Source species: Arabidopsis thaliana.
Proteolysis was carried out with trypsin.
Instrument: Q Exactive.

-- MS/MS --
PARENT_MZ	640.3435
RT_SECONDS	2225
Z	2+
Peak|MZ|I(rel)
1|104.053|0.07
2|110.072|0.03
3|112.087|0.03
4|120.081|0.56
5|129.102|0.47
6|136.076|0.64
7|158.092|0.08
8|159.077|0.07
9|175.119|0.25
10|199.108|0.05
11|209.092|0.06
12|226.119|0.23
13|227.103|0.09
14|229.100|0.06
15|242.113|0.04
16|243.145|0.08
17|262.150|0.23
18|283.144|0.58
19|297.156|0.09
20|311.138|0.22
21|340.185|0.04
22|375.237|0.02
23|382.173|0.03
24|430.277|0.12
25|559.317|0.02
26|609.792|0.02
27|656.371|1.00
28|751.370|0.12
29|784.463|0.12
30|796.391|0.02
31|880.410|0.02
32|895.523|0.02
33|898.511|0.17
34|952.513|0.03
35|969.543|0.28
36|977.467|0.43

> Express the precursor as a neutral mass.
M = (m/z − 1.00728) × 2 = 1278.672 Da.

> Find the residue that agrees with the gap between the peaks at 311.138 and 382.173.
Delta = 71.035; match: alanine (A) (residue mass 71.037).

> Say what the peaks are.
175.119 [y1]; 430.277 [y4]; 559.317 [y5]; 656.371 [y6]; 784.463 [y7]; 898.511 [y8]; 969.543 [y9]; 311.138 [b2]; 382.173 [b3]; 158.092 [y1-NH3]; 952.513 [y9-NH3]; 283.144 [a2]; 199.108 [PE-CO internal]; 209.092 [PE-H2O internal]; 227.103 [PE internal]; 243.145 [NK internal]; 340.185 [PEL internal]; 112.087 [imm(R-NH3)]; 120.081 [imm(F)]; 136.076 [imm(Y)]

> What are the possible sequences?
FYANKPELAAR - 0.99